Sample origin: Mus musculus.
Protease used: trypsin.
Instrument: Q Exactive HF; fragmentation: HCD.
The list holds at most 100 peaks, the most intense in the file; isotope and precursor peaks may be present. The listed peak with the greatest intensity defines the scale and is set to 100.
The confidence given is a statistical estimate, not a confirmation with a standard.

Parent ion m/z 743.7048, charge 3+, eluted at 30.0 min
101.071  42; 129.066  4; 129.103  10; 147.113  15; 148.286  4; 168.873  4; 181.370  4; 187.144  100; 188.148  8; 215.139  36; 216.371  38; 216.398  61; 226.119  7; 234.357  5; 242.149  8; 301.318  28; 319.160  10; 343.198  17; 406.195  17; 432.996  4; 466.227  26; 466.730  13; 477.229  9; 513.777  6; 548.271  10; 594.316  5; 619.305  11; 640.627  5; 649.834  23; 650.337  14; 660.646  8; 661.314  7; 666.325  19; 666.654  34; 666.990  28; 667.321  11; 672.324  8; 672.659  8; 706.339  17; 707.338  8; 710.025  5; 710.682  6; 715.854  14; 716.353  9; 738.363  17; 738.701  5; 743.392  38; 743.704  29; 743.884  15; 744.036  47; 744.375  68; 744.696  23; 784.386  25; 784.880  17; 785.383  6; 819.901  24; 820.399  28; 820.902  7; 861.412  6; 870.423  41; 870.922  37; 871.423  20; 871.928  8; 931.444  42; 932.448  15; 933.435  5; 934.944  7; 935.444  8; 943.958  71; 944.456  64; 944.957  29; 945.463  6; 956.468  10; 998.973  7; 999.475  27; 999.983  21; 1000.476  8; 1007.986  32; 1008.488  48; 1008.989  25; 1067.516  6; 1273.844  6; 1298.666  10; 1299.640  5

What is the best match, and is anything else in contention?
TLQFTAHRASGQPQSAAASGDK
How sure: near certain, 99%

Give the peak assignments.
immonium Q = 101.071, y1-18 = 129.103, y1 = 147.113, a2 = 187.144, a2 13C = 188.148, b2 = 215.139, int. QP = 226.119, int. LQ = 242.149, y3 = 319.160, b3 = 343.198, y4 = 406.195, y10^2+ = 466.227, y10^2+ 13C = 466.730, y5 = 477.229, b9^2+ = 513.777, y6 = 548.271, y7 = 619.305, b12^2+ = 649.834, b12^2+ 13C = 650.337, y20^3+ = 672.324, y20^3+ 13C = 672.659, y8 = 706.339, y8 13C = 707.338, y21^3+ = 710.025, y15^2+ = 715.854, y15^2+ 13C = 716.353, precursor^3+ = 743.704, precursor^3+ 13C = 744.036, precursor^3+ 13C2 = 744.375, y16^2+ = 784.386, y16^2+ 13C = 784.880, y16^2+ 13C2 = 785.383, y17^2+ = 819.901, y17^2+ 13C = 820.399, y17^2+ 13C2 = 820.902, y18-18^2+ = 861.412, y18^2+ = 870.423, y18^2+ 13C = 870.922, y18^2+ 13C2 = 871.423, y18^2+ 13C3 = 871.928, y10 = 931.444, y10 13C = 932.448, y19-18^2+ = 934.944, y19-18^2+ 13C = 935.444, y19^2+ = 943.958, y19^2+ 13C = 944.456, y19^2+ 13C2 = 944.957, y19^2+ 13C3 = 945.463, y20-18^2+ = 998.973, y20-17^2+ = 999.475, y20-17^2+ 13C = 999.983, y20-17^2+ 13C2 = 1000.476, y20^2+ = 1007.986, y20^2+ 13C = 1008.488, y20^2+ 13C2 = 1008.989, b12 = 1298.666